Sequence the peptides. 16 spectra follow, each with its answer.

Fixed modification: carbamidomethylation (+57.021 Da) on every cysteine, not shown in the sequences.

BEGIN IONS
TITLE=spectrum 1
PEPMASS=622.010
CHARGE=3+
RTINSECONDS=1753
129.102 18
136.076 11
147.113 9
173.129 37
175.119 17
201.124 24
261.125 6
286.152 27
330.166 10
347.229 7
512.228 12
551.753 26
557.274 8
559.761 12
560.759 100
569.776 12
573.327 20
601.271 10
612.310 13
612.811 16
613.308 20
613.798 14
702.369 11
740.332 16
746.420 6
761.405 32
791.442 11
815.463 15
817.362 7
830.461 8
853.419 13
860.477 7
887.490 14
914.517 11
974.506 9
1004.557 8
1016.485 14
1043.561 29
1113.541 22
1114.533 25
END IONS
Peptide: VKHPSEIVNVGDEITVK
Estimated confidence: 90%
Modified residues: none
Formula: C82H138N22O27
Calculated mass: 1863.0102 Da
Intensity explained: 15%
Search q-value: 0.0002
Marked peaks:
147.113  y1
347.229  y3
761.405  y7
860.477  y8
974.506  y9
791.442  b7
1004.557  b9
129.102  y1-H2O

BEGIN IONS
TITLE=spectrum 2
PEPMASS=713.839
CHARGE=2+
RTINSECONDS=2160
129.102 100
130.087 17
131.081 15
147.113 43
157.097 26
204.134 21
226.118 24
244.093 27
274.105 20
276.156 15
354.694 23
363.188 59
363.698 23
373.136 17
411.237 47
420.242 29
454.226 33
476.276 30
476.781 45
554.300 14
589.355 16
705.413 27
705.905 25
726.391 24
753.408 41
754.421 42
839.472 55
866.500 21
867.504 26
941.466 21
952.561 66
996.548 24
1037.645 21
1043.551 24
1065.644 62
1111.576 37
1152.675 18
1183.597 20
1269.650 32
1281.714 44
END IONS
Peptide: DQELCCVYVIK
Estimated confidence: 90%
Modified residues: only the fixed ones
Formula: C61H99N15O20S2
Calculated mass: 1425.6632 Da
Intensity explained: 19%
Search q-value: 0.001
Marked peaks:
147.113  y1
941.466  y7
1183.597  y9
244.093  b2
373.136  b3
129.102  y1-H2O
130.087  y1-NH3

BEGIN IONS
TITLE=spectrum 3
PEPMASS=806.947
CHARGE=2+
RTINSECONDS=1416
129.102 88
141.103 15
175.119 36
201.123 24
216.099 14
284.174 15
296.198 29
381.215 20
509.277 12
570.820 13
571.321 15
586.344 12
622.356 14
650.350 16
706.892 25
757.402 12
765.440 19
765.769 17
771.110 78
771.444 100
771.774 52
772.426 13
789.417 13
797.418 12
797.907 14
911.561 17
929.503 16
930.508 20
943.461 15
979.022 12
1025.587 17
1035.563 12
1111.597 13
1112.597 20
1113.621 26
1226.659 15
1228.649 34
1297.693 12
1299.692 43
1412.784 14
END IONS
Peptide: VTIADSDTALTLHKK
Estimated confidence: 90%
Modified residues: none
Formula: C70H121N19O24
Calculated mass: 1611.8832 Da
Intensity explained: 34%
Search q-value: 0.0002
Marked peaks:
911.561  y8
1113.621  y10
1228.649  y11
1299.692  y12
650.350  y12++
1412.784  y13
706.892  y13++
757.402  y14++
201.123  b2
129.102  y1-H2O
296.198  b3-H2O

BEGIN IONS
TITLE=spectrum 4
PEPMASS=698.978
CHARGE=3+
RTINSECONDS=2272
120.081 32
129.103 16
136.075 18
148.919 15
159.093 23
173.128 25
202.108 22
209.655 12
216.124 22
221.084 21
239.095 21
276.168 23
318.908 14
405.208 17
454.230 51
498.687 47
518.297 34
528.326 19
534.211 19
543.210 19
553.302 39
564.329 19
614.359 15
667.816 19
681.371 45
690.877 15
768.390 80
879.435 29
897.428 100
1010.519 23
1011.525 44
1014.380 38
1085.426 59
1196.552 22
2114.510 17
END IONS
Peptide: DSGHGTEGGSEAIESYLETR
Estimated confidence: 90%
Modified residues: none
Formula: C85H131N25O37
Calculated mass: 2093.9138 Da
Intensity explained: 49%
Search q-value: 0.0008
Marked peaks:
276.168  y2
405.208  y3
518.297  y4
768.390  y6
897.428  y7
1010.519  y8
1014.380  b11
1085.426  b12
543.210  b12++
879.435  y7-H2O
498.687  b11-H2O++
534.211  b12-H2O++
136.075  Y immonium

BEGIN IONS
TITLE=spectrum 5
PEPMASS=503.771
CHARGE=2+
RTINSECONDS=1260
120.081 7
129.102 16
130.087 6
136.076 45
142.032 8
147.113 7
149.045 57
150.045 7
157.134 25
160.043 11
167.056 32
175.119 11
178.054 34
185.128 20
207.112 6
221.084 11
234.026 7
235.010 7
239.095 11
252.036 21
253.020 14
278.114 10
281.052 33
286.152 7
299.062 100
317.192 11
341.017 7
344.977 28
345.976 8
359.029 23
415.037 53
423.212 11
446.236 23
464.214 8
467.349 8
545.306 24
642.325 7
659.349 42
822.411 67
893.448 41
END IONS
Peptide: IAYNVEAAR
Estimated confidence: 99%
Modified residues: none
Formula: C44H71N13O14
Calculated mass: 1005.5243 Da
Intensity explained: 36%
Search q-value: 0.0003
Marked peaks:
175.119  y1
317.192  y3
446.236  y4
545.306  y5
659.349  y6
822.411  y7
893.448  y8
185.128  b2
642.325  y6-NH3
157.134  a2
136.076  Y immonium

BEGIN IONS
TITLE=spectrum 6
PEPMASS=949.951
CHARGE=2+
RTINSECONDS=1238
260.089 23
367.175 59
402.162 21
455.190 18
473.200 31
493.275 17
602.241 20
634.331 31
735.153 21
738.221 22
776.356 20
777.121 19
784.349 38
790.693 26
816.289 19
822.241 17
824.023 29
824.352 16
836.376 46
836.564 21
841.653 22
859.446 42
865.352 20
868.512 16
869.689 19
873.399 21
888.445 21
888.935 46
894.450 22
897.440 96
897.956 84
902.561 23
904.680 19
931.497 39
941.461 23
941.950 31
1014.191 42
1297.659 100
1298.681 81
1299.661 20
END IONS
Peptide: SGDAAAEPAAGAAPQPAVPNH
Estimated confidence: 90%
Modified residues: none
Formula: C80H123N25O29
Calculated mass: 1897.8919 Da
Intensity explained: 35%
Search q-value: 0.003
Marked peaks:
367.175  y3
634.331  y6
859.446  y8
1297.659  y14
260.089  b3
402.162  b5
473.200  b6
602.241  b7
897.440  y20-H2O++
455.190  b6-H2O
493.275  PQPAV internal

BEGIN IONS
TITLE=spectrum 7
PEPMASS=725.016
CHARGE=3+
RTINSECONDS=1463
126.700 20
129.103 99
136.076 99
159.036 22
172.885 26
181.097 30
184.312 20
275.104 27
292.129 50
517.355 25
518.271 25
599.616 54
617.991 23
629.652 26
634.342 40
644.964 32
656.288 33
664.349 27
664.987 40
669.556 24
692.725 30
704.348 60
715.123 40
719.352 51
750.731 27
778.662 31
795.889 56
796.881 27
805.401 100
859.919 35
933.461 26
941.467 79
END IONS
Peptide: YQYKDENGELKTWTGQGR
Estimated confidence: 90%
Modified residues: none
Formula: C95H141N27O32
Calculated mass: 2172.0236 Da
Intensity explained: 45%
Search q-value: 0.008
Marked peaks:
518.271  y5
704.348  y6
805.401  y7
795.889  y14++
859.919  y15++
941.467  y16++
292.129  b2
275.104  b2-NH3
719.352  precursor-NH3+++
136.076  Y immonium

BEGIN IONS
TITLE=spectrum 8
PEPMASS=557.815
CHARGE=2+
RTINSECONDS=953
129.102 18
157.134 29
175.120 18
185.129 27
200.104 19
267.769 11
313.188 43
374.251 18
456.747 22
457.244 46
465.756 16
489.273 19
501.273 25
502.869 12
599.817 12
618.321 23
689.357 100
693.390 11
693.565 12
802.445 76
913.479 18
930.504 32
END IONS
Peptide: LAQLAEDAKR
Estimated confidence: 99%
Modified residues: none
Formula: C47H83N15O16
Calculated mass: 1113.6142 Da
Intensity explained: 88%
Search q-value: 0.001
Marked peaks:
175.120  y1
374.251  y3
489.273  y4
618.321  y5
689.357  y6
802.445  y7
930.504  y8
465.756  y8++
501.273  y9++
185.129  b2
313.188  b3
913.479  y8-NH3
456.747  y8-H2O++
457.244  y8-NH3++
157.134  a2
200.104  AQ internal

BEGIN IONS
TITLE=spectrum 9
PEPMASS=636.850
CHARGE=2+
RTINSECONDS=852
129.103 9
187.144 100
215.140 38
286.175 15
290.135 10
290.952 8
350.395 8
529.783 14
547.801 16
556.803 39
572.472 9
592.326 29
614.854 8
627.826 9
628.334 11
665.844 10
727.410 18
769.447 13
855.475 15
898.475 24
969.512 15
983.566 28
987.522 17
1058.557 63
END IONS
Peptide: TLAAVRDQKEAA
Estimated confidence: 99%
Modified residues: none
Formula: C53H93N17O19
Calculated mass: 1271.6834 Da
Intensity explained: 86%
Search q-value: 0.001
Marked peaks:
290.135  y3
987.522  y9
1058.557  y10
529.783  y10++
215.140  b2
286.175  b3
727.410  b7
855.475  b8
983.566  b9
556.803  b10++
592.326  b11++
898.475  y8-H2O
969.512  y9-H2O
547.801  b10-H2O++
187.144  a2
628.334  precursor-NH3++

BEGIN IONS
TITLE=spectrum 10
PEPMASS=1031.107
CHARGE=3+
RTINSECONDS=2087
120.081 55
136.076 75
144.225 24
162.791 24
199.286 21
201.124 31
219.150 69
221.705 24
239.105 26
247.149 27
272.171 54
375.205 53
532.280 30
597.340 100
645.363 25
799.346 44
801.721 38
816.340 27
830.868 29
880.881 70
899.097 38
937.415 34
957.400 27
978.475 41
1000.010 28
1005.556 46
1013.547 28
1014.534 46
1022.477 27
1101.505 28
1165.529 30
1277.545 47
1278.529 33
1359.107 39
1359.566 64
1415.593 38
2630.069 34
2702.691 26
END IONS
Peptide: FVQYDESDYALYGGSSSEDDEHPEVPR
Estimated confidence: 90%
Modified residues: none
Formula: C134H187N33O52
Calculated mass: 3090.3003 Da
Intensity explained: 45%
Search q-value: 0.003
Marked peaks:
272.171  y2
597.340  y5
978.475  y8
799.346  y15++
880.881  y16++
937.415  y17++
1277.545  y23++
247.149  b2
375.205  b3
219.150  a2
120.081  F immonium
136.076  Y immonium

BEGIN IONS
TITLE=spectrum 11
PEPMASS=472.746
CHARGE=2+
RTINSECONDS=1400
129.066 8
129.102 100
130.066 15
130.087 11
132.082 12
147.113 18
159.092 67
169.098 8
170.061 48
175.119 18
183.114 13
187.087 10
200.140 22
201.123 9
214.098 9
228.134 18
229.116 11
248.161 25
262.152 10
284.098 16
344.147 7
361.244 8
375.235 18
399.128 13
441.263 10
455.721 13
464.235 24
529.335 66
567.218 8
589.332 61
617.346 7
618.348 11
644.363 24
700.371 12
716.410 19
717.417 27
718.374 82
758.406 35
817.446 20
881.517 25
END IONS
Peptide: WNDPAITK
Estimated confidence: 99%
Modified residues: none
Formula: C43H65N11O13
Calculated mass: 943.4763 Da
Intensity explained: 43%
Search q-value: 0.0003
Marked peaks:
147.113  y1
248.161  y2
361.244  y3
529.335  y5
644.363  y6
758.406  y7
129.102  y1-H2O
130.087  y1-NH3
399.128  b3-NH3
567.218  b5-NH3
464.235  precursor-NH3++
159.092  W immonium

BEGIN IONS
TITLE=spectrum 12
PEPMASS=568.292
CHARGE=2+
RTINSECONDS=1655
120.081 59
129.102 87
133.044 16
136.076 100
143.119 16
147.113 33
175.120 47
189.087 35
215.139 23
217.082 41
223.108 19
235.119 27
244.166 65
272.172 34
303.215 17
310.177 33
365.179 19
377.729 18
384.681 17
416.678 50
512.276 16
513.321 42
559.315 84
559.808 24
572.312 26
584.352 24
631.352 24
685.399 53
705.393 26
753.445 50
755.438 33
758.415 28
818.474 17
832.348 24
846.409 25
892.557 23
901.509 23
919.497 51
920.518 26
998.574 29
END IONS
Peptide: SESFTAPQLR
Estimated confidence: 99%
Modified residues: none
Formula: C49H78N14O17
Calculated mass: 1134.5669 Da
Intensity explained: 25%
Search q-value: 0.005
Marked peaks:
175.120  y1
513.321  y4
584.352  y5
685.399  y6
919.497  y8
217.082  b2
189.087  a2
120.081  F immonium

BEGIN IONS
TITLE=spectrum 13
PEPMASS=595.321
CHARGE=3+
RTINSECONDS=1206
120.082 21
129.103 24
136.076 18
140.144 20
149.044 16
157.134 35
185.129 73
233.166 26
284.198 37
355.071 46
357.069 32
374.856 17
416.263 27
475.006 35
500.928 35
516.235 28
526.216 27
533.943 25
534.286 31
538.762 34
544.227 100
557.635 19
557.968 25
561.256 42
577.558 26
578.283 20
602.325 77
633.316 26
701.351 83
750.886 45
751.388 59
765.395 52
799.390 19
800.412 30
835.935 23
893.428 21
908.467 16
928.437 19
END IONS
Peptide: IAVVHDKQQYGEGLAR
Estimated confidence: 90%
Modified residues: none
Formula: C78H126N24O24
Calculated mass: 1782.9377 Da
Intensity explained: 45%
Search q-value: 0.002
Marked peaks:
416.263  y4
602.325  y6
765.395  y7
701.351  y12++
750.886  y13++
500.928  y13+++
800.412  y14++
835.935  y15++
185.129  b2
284.198  b3
157.134  a2
136.076  Y immonium
751.388  y13++ isotope

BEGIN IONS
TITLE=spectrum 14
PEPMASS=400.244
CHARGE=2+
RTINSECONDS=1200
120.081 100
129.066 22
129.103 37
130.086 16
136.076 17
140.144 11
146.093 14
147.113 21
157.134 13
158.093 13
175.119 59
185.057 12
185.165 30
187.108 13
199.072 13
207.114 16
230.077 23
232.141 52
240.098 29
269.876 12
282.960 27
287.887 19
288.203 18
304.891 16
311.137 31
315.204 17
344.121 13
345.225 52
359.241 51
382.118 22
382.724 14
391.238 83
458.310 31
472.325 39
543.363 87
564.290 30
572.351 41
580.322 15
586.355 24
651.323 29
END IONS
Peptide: QQALALR
Estimated confidence: 99%
Modified residues: none
Formula: C34H62N12O10
Calculated mass: 798.4712 Da
Intensity explained: 35%
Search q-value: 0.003
Marked peaks:
175.119  y1
288.203  y2
359.241  y3
472.325  y4
543.363  y5
158.093  y1-NH3
240.098  b2-NH3
311.137  b3-NH3
391.238  precursor-H2O++

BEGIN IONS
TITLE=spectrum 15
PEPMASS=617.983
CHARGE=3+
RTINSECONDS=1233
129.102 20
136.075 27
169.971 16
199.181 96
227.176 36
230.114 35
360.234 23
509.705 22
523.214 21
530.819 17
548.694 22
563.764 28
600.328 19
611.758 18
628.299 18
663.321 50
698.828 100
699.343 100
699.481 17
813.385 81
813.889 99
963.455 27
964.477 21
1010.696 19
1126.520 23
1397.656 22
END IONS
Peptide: IITQAAGAYYTSHDGRK
Estimated confidence: 90%
Modified residues: none
Formula: C81H126N24O26
Calculated mass: 1850.9275 Da
Intensity explained: 76%
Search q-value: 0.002
Marked peaks:
360.234  y3
699.343  y6
963.455  y8
1126.520  y9
563.764  y9++
663.321  y12++
698.828  y13++
813.385  y15++
227.176  b2
129.102  y1-H2O
199.181  a2
230.114  TQ internal
136.075  Y immonium
813.889  y15++ isotope

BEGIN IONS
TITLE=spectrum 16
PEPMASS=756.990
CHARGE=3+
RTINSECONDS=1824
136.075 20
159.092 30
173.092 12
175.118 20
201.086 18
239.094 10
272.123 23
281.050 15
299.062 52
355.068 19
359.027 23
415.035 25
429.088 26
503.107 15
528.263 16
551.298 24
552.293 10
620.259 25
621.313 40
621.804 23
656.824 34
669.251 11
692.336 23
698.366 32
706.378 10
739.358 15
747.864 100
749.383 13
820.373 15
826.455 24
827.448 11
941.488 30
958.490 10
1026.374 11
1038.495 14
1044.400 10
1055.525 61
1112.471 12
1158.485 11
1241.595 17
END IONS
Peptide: HAPYEDDESIYETVSEDGGR
Estimated confidence: 90%
Modified residues: none
Formula: C95H137N25O40
Calculated mass: 2267.9455 Da
Intensity explained: 12%
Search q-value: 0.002
Marked peaks:
175.118  y1
620.259  y6
820.373  y8
1112.471  y10
1044.400  b9
1026.374  b9-H2O
136.075  Y immonium

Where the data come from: Digestion of the proteins employed trypsin. Instrument: LTQ Orbitrap Elite (fragmentation by HCD).